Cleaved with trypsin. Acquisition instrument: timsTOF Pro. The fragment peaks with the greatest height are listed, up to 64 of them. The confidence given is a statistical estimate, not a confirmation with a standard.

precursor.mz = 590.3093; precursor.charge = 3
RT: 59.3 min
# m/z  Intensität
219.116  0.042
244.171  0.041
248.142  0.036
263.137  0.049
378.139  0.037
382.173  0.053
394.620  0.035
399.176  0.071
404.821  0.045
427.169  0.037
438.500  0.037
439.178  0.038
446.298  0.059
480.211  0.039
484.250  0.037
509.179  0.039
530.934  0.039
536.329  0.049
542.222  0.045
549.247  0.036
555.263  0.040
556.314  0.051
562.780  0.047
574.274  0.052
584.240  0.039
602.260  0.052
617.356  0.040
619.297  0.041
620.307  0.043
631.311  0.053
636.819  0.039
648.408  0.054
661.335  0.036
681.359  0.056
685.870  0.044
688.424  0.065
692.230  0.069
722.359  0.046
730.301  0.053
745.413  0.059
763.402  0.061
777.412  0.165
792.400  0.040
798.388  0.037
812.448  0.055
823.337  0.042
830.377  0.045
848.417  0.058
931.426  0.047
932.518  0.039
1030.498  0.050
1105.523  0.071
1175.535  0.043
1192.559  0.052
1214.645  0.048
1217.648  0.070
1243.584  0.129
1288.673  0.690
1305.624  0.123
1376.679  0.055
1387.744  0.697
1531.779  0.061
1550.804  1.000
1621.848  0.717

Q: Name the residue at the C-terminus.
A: K, that is, lysine.

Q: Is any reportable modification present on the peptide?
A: None to report.

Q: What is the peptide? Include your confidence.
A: FAYVAEREDELSLVK
Reliability: high

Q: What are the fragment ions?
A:
  1550.804 y13
  1621.848 y14
  1387.744 y12
  1288.673 y11
  1305.624 b11-H2O
  1217.648 y10
  688.424 y6
  446.298 y4
  382.173 b3
  685.870 y12-NH3++
  219.116 b2

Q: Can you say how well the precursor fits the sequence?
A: Against the calculated m/z of 590.3087, the error is +1.0 ppm.